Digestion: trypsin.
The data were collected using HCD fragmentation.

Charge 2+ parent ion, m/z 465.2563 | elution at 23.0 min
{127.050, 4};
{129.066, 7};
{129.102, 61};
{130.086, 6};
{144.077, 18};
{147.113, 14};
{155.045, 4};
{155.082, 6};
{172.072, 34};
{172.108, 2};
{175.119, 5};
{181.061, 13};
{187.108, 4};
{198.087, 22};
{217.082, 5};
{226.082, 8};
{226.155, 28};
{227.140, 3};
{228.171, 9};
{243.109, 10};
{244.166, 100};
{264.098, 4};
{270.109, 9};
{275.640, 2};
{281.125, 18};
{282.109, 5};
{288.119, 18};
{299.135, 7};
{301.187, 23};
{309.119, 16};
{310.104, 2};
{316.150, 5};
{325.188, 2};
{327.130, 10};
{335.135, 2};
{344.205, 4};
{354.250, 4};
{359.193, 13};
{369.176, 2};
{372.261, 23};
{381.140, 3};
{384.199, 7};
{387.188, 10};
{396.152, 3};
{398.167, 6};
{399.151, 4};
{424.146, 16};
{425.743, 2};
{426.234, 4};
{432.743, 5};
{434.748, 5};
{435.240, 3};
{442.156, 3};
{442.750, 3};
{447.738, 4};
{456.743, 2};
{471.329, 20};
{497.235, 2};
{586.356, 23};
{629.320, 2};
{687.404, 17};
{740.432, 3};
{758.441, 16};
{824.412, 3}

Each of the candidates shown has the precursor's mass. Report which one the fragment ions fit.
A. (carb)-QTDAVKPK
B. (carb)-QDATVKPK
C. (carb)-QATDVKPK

Final answer: C, (carb)-QATDVKPK.

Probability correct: 0.99
Marked peaks:
244.166,y2+
129.102,y1-H2O+
172.072,b1+
226.155,y2-H2O+
372.261,y3+
586.356,y5+
471.329,y4+
288.119,int(ATD)
144.077,a1+
687.404,y6+
758.441,y7+
147.113,y1+
327.130,b3-NH3+
243.109,b2+
387.188,int(ATDV)
228.171,int(VK)
270.109,int(ATD-H2O)
226.082,b2-NH3+
130.086,y1-NH3+
217.082,int(TD)
316.150,int(TDV)
354.250,y3-H2O+
344.205,y6++
442.156,b4-NH3+
740.432,y7-H2O+
227.140,y2-NH3+
456.743,parent-NH3++